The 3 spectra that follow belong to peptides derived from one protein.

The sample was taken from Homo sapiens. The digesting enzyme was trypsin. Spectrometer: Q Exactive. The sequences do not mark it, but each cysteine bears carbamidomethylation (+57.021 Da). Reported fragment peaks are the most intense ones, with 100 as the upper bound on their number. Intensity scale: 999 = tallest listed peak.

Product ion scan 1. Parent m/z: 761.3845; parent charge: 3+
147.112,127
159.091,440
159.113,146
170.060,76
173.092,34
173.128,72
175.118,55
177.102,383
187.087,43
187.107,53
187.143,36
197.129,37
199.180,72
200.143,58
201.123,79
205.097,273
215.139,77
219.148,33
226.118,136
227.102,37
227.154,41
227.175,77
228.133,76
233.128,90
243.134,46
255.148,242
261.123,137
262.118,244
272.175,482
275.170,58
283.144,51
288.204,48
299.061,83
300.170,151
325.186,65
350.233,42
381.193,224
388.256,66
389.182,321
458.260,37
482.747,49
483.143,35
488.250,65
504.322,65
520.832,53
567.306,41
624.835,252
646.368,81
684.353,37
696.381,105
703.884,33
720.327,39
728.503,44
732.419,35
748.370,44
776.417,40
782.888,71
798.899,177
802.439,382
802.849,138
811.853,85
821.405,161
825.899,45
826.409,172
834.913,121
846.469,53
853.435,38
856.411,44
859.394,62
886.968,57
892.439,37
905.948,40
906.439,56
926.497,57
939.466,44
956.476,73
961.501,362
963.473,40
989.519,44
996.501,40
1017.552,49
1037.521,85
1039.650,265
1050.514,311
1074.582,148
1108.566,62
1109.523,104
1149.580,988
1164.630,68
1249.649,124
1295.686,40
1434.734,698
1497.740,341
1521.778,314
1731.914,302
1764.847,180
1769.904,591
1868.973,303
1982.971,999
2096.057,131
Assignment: WLATVDVSDMFSKPQSETLK
How sure: secure
Also possible: n/a
Matched peaks:
1982.971	y18
272.175	a2
159.091	imm W
802.439	y7
1497.740	y13
798.899	y14++
300.170	b2
2096.057	y19
147.112	y1
956.476	y17++
1164.630	y10
1017.552	y9
856.411	y15++
905.948	y16++
1295.686	y11

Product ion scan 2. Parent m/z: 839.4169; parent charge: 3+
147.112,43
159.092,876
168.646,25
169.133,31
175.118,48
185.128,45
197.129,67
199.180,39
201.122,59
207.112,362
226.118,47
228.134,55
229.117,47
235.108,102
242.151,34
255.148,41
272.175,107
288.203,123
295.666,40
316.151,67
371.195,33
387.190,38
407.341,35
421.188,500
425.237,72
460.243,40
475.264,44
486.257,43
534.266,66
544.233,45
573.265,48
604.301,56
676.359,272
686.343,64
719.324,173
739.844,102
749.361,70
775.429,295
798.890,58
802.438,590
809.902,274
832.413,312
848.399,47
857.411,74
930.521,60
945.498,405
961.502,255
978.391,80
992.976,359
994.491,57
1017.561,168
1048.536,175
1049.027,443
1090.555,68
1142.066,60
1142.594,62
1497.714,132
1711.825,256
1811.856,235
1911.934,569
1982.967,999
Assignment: SFWLATVDVSDMFSKPQSETLK
How sure: secure
Also possible: n/a
Matched peaks:
1982.967	y18
159.092	imm W
802.438	y7
1911.934	y17
421.188	b3
207.112	a2
1711.825	y15
1811.856	b16
1048.536	y19++
1017.561	y9
1497.714	y13
235.108	b2
749.361	y13++
316.151	int(TVD)
534.266	b4
930.521	y8
201.122	int(TV)
798.890	y14++
226.118	int(PQ)
185.128	int(LA)
147.112	y1
387.190	int(ATVD)

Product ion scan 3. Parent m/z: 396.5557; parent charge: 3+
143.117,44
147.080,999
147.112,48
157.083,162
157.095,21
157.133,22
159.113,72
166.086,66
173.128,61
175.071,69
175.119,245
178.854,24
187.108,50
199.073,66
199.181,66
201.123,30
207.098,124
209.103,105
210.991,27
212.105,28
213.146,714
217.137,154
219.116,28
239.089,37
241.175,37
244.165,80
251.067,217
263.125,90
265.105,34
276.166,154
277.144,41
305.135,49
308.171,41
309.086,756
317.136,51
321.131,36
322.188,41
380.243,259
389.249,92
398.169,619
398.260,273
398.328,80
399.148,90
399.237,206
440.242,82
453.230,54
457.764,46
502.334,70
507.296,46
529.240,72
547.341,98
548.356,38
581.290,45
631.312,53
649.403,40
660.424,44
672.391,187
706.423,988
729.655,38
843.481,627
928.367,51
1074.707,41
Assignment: SSVAHGFLITR
How sure: secure
Also possible: n/a
Matched peaks:
706.423	y6
843.481	y7
175.119	y1
276.166	y2
389.249	y3
502.334	y4
175.071	b2
507.296	y9++
457.764	y8++
308.171	int(VAH)
649.403	y5

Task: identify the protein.
Collagen alpha-5(IV) chain (COL4A5, P29400).